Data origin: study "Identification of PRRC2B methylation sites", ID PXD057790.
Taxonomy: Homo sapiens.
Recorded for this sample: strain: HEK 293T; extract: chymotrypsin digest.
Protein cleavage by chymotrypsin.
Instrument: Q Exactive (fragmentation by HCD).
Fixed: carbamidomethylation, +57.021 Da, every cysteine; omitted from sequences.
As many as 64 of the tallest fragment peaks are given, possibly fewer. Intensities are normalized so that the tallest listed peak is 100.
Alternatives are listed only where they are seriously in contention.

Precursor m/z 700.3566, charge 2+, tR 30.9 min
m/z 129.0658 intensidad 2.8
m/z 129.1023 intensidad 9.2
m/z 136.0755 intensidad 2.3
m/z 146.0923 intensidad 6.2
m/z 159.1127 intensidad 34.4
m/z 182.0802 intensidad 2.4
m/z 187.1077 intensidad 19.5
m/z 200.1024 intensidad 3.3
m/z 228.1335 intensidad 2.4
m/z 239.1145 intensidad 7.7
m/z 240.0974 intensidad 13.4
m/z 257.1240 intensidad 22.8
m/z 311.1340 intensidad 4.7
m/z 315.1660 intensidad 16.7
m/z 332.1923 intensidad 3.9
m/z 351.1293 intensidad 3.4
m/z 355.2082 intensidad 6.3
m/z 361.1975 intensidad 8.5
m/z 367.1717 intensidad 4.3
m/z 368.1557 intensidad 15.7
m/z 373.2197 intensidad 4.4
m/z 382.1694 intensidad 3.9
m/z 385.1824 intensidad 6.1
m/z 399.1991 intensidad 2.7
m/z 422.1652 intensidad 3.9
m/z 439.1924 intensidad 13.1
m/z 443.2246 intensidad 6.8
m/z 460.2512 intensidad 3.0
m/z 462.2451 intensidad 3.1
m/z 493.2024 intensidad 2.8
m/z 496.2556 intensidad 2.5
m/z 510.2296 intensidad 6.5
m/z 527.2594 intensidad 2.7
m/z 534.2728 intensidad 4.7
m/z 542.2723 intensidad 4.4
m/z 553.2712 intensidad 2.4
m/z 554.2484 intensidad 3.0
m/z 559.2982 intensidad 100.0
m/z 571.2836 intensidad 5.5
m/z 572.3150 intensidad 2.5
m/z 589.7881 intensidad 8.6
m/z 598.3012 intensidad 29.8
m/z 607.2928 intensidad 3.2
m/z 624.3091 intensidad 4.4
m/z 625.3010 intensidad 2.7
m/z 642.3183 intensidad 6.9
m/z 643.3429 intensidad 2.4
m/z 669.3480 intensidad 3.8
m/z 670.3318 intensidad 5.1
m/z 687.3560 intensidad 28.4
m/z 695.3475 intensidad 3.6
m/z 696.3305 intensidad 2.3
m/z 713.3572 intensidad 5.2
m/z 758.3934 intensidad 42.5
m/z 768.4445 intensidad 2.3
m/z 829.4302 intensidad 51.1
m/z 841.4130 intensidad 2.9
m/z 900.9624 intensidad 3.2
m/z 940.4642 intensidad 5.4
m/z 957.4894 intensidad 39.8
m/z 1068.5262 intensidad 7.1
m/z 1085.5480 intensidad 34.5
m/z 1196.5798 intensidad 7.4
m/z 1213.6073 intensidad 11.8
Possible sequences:
- SVQQQAAQPTRW: 99%
Theoretical neutral mass: 1398.7004 Da
Error: -1.3 ppm
Backbone bonds with an ion: 9 of 11
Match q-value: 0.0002
From protein: YTH domain-containing family protein 2 (YTHDF2, Q9Y5A9)
Protein positions: 340-351
Order not fixed by the main ion series: S1-V2, R11-W12
Marked peaks: y4 559.2982; y7 829.4302; y6 758.3934; y8 957.4894; y9 1085.5480; a2 159.1127; y5 687.3560; int. QQ 257.1240; b2 187.1077; b3 315.1660; y10 1213.6073; y2 361.1975; y10-NH3 1196.5798; y9-NH3 1068.5262; b6 642.3183; b4 443.2246; int. PTR 355.2082; int. QQQ 385.1824; b5 571.2836; y8-NH3 940.4642; b7 713.3572; y5-NH3 670.3318; y9-H2O++ 534.2728; b6-H2O 624.3091; y4-NH3 542.2723; y5-H2O 669.3480; b7-H2O 695.3475; int. QA 200.1024; y3 462.2451; b8 841.4130; int. QQAA 399.1991; int. VQ 228.1335; b5-H2O 553.2712; b7-NH3 696.3305